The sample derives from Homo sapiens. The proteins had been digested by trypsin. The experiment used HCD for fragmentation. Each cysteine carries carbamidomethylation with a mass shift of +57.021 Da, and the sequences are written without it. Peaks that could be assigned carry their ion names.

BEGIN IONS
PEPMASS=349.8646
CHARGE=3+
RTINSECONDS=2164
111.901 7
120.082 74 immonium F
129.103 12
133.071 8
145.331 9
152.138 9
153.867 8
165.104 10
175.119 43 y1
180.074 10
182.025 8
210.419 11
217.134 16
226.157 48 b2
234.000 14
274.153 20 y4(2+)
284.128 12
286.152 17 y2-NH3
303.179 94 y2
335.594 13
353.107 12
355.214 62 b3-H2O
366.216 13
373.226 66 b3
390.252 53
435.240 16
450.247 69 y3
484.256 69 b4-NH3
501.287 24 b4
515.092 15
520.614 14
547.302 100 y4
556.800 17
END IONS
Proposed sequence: KPFQPFQR (0.99)
Mods: none; Mass error: +5.5 ppm; Bond coverage: 6 of 7; Protein: DEP domain-containing protein 1B (DEPDC1B, Q8WUY9); Position in protein: 516-523; Protein's organism: Homo sapiens; Precursor neutral mass: 1046.572 Da